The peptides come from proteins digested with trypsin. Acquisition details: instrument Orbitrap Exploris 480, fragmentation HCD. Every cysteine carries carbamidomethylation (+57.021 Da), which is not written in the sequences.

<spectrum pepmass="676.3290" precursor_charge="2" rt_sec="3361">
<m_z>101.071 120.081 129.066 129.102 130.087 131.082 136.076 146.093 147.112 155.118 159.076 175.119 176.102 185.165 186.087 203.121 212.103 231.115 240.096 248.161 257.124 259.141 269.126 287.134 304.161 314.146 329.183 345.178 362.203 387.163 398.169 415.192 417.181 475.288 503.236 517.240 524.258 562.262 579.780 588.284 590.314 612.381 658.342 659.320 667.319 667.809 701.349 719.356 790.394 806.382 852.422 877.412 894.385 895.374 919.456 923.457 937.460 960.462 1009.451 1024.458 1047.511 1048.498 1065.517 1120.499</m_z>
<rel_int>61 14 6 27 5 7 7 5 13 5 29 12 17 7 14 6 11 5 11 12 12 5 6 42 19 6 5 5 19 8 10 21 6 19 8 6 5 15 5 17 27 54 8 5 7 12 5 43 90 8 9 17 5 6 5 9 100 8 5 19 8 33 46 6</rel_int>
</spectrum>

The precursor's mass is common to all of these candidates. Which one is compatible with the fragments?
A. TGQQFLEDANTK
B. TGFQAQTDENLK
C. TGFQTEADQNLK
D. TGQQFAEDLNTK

D

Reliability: 99%
Ions assigned:
mz,ion
101.071,immonium Q
120.081,immonium F
129.102,y1-H2O
130.087,y1-NH3
131.082,a2
147.112,y1
159.076,b2
186.087,int(GQ)
248.161,y2
257.124,int(QQ)
259.141,a3
269.126,b3-H2O
287.134,b3
314.146,int(GQQ)
329.183,int(LNT)
345.178,y3-NH3
362.203,y3
398.169,b4-NH3
415.192,b4
475.288,y4
524.258,y9-H2O(2+)
562.262,b5
588.284,y10-H2O(2+)
590.314,y5
667.319,precursor-H2O(2+)
667.809,precursor-NH3(2+)
701.349,y6-H2O
719.356,y6
790.394,y7
919.456,y8-H2O
937.460,y8
1047.511,y9-H2O
1048.498,y9-NH3
1065.517,y9